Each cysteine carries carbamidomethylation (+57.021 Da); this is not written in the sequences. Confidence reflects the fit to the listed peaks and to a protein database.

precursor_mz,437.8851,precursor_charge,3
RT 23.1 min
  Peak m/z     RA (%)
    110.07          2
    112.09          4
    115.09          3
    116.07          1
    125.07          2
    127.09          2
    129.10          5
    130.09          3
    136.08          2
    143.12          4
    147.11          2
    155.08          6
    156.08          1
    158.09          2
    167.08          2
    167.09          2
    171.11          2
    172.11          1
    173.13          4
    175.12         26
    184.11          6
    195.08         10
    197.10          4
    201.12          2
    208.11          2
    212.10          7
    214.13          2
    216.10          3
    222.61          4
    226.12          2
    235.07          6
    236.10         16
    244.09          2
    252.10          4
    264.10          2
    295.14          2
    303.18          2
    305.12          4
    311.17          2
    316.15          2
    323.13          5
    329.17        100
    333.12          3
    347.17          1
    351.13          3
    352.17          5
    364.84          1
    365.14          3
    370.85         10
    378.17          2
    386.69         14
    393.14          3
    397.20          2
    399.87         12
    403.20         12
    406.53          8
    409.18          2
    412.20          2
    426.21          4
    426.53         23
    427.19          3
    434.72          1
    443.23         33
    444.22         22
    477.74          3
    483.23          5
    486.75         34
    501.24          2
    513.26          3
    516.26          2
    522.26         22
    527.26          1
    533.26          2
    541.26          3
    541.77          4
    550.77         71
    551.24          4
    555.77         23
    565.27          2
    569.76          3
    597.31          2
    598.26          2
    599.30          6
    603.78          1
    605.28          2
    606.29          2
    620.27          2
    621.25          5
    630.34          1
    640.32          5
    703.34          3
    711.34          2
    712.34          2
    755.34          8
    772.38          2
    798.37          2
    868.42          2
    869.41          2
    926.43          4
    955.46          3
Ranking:
1) NPGASLDGRPGDR (0.99)
Modified residues: none | Formula: C52H86N20O20 | Monoisotopic mass: 1310.6327 Da | Precursor error: +0.6 ppm | Share of listed intensity explained: 66% | Bonds covered: 10 of 12 | Organism: Homo sapiens | Measured neutral mass: 1310.633 Da | Order not fixed by the main ion series: G8-R9, G11-D12
Peak identities: {"y1": 175.12, "y3": 347.17, "y4": 444.22, "y4++": 222.61, "y6++": 329.17, "y7++": 386.69, "y8++": 443.23, "y9++": 486.75, "y10++": 522.26, "y11++": 550.77, "y12++": 599.30, "y12+++": 399.87, "b2": 212.10, "b5": 427.19, "b9": 868.42, "b9++": 434.72, "y1-NH3": 158.09, "y4-H2O": 426.21, "y6-NH3": 640.32, "y7-NH3": 755.34, "y7-NH3++": 378.17, "y9-NH3": 955.46, "y9-H2O++": 477.74, "y10-H2O++": 513.26, "y11-H2O++": 541.77, "b2-NH3": 195.08, "b3-NH3": 252.10, "b4-NH3": 323.13, "b5-H2O": 409.18, "a2": 184.11, "int(PG-CO)": 127.09, "int(PG)": 155.08, "int(SL-CO)": 173.13, "int(SL)": 201.12, "int(GR)": 214.13, "int(GAS)": 216.10, "int(PGA)": 226.12, "int(SLD)": 316.15, "int(PGASLD)": 541.26, "immonium R-NH3": 112.09}

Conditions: Organism of origin: Homo sapiens. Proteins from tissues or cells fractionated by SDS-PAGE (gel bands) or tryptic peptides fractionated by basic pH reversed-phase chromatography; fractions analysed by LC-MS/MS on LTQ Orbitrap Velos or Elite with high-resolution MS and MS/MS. Recorded for this sample: clinical group: histologically normal; time: adult; material: platelets; extract: SDS-PAGE gel protein fractionation; method: gel fractionation, LTQ Orbitrap Elite; fraction: 18. Fragmentation = HCD.